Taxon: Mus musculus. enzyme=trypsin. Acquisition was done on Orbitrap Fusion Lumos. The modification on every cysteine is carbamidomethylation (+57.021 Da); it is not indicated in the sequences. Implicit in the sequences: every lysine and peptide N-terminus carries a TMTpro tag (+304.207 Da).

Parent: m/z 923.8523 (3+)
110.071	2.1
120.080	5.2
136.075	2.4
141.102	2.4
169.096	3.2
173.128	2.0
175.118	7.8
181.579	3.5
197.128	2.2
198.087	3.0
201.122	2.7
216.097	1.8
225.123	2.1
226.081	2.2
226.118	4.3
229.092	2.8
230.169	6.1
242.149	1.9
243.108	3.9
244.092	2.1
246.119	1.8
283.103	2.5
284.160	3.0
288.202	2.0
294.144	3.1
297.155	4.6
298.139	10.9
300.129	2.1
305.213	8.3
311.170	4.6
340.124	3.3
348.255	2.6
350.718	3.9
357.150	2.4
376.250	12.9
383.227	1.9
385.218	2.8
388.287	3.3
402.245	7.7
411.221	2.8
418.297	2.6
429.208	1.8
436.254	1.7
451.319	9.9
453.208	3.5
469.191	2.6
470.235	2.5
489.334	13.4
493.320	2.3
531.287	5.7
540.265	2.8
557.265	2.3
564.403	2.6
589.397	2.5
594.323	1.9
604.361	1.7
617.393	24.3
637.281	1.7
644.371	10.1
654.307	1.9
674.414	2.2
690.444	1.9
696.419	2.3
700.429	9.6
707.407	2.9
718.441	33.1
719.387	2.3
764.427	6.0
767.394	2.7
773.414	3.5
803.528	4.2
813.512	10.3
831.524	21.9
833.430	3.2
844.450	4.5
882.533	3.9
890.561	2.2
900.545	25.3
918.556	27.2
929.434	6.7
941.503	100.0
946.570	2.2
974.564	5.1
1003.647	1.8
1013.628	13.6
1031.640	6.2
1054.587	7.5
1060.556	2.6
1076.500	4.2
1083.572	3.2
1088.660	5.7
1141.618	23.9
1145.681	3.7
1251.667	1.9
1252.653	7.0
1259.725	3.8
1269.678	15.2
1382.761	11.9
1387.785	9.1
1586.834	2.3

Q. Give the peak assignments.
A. 141.102 PA-CO internal, 169.096 PA internal, 173.128 LS-CO internal, 175.118 y1+, 198.087 QS-H2O internal, 201.122 LS internal, 216.097 QS internal, 226.081 EN-H2O internal, 229.092 GGN internal, 242.149 LQ internal, 243.108 NQ internal, 244.092 EN internal, 288.202 y2+, 298.139 PAE internal, 300.129 GNQ internal, 305.213 cleaved tag, 348.255 a1+, 357.150 GGNQ internal, 376.250 b1+, 385.218 y3-NH3+, 402.245 y3+, 411.221 IPAE internal, 489.334 b2+, 531.287 y4+, 540.265 PAEIE internal, 589.397 a3+, 617.393 b3+, 644.371 y5+, 654.307 PAEIEN internal, 690.444 a4+, 700.429 b4-H2O+, 718.441 b4+, 773.414 y6+, 803.528 a5+, 813.512 b5-H2O+, 831.524 b5+, 844.450 y7+, 890.561 a6+, 900.545 b6-H2O+, 918.556 b6+, 941.503 y8+, 1003.647 a7+, 1013.628 b7-H2O+, 1031.640 b7+, 1054.587 y9+, 1088.660 b8+, 1141.618 y10+, 1145.681 b9+, 1251.667 y11-H2O+, 1252.653 y11-NH3+, 1259.725 b10+, 1269.678 y11+, 1382.761 y12+, 1387.785 b11+

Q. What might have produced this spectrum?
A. ALQTLSLGGNQLQSIPAEIENLR [0.99]

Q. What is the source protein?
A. Leucine-rich repeat-containing protein 58 (Lrrc58, Q3UGP9), residues 139 to 161.